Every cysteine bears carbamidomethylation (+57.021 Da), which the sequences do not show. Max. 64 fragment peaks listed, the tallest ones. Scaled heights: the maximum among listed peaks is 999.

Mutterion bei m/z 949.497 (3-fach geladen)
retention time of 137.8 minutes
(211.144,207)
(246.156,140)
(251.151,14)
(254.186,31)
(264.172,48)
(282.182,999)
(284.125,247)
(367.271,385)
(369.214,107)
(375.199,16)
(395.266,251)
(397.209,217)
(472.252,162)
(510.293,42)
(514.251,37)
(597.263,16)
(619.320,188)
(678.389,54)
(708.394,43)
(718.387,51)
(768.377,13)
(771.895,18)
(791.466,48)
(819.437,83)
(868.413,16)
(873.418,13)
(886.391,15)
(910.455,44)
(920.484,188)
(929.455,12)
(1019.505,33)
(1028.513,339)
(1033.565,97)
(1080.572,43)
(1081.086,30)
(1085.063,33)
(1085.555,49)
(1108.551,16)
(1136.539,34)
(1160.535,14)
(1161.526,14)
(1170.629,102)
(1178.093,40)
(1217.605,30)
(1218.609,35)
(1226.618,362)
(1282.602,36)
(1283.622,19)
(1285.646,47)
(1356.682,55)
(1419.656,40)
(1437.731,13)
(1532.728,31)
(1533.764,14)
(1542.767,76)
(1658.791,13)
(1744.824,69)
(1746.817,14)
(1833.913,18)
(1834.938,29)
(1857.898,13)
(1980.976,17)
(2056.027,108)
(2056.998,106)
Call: LPALPGEIPTLSDWADHLTTVFPEAR 0.99
Elemental formula: C131H200N32O39; Bond coverage: 20 of 25; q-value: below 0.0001; From protein: Glutamate--cysteine ligase (Pden_2845, A1B5Y5); Taxon: Paracoccus denitrificans; Precursor neutral mass: 2845.469 Da; Residues the ladder does not order: L1-P2, G6-E7, P9-T10, S12-D13, A25-R26
Ions assigned: b2 = 211.144, y2 = 246.156, int(HL) = 251.151, a3 = 254.186, b3-18 = 264.172, b3 = 282.182, int(PGE) = 284.125, a4 = 367.271, y3 = 375.199, b4 = 395.266, int(LPGE) = 397.209, y4 = 472.252, int(PTLSD) = 514.251, y5 = 619.320, b7 = 678.389, y6 = 718.387, y13(2+) = 771.895, b8 = 791.466, y7 = 819.437, y8 = 920.484, y16(2+) = 929.455, y18-18(2+) = 1019.505, y18(2+) = 1028.513, y9 = 1033.565, y19(2+) = 1085.063, y10 = 1170.629, y21(2+) = 1178.093, y22-18(2+) = 1217.605, y22(2+) = 1226.618, y11 = 1285.646, y12 = 1356.682, y13 = 1542.767, y15 = 1744.824, y16 = 1857.898, y18 = 2056.027

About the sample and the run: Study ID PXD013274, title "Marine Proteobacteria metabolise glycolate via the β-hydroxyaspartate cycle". Material from Paracoccus denitrificans PD1222 was analysed. Sample conditions: strain: PD1222; material: cells; time: mid-exponential phase; extract: SDS lysate, tryptic peptides (SP3). The digestion used trypsin. Recorded on Q Exactive.